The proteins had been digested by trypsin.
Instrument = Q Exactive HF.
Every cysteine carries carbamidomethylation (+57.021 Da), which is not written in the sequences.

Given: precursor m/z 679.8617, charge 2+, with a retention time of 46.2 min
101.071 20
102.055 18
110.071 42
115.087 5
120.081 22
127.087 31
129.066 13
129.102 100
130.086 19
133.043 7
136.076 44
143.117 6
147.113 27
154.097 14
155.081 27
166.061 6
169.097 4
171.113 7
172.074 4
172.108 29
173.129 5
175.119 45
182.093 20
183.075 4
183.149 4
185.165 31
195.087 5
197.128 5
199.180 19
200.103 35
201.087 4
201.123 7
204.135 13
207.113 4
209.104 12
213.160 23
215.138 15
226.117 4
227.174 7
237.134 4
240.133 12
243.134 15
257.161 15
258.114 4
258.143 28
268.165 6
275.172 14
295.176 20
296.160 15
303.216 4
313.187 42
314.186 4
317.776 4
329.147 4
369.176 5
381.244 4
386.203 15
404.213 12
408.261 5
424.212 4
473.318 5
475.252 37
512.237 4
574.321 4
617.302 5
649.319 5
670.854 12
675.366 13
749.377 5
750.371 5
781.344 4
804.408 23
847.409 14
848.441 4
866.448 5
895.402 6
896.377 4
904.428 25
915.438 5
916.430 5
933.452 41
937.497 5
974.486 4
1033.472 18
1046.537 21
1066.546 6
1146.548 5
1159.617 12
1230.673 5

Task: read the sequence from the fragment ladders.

At charge 2+, a precursor m/z of 679.8617 gives a neutral mass of 1357.709 Da.

Stepping through the y ions from the C-terminus, beginning from water plus a proton (19.018):
y1 147.113: +128.095 = K
y2 275.172: +128.059 = Q
y3 404.213: +129.041 = E
y4 475.252: +71.039 = A
y5 574.321: +99.069 = V
y6 675.366: +101.045 = T
y7 804.408: +129.042 = E
y8 933.452: +129.044 = E
y9 1046.537: +113.085 = L/I
y10 1159.617: +113.080 = L/I
What is left from the last y ion to MH+: 199.10 = a gap (could be A + Q, in either order)

b series, N-terminal end first, starting from the mass of a proton (1.007):
b2 200.103: +199.096 = a gap (could be A + Q, in either order)
b3 313.187: +113.084 = L/I

Combined: [199.096]LLEETVAEQK. These steps give only the mass of each gap. I and L are not distinguished.

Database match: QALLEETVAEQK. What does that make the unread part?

- QA: calculated 199.096, observed 199.096
The whole peptide comes to 1357.709 Da, against 1357.709 measured.

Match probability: 99%
Interpreted peaks: 147.113 is y1, 275.172 is y2, 404.213 is y3, 475.252 is y4, 574.321 is y5, 675.366 is y6, 804.408 is y7, 933.452 is y8, 1046.537 is y9, 1159.617 is y10, 200.103 is b2, 313.187 is b3, 129.102 is y1-H2O, 130.086 is y1-NH3, 257.161 is y2-H2O, 258.143 is y2-NH3, 386.203 is y3-H2O, 915.438 is y8-H2O, 916.430 is y8-NH3, 182.093 is b2-H2O, 183.075 is b2-NH3, 295.176 is b3-H2O, 296.160 is b3-NH3, 408.261 is b4-H2O, 937.497 is b9-H2O, 1066.546 is b10-H2O, 101.071 is a1, 172.108 is a2, 670.854 is precursor-H2O^2, 329.147 is int. AEQ, 102.055 is imm E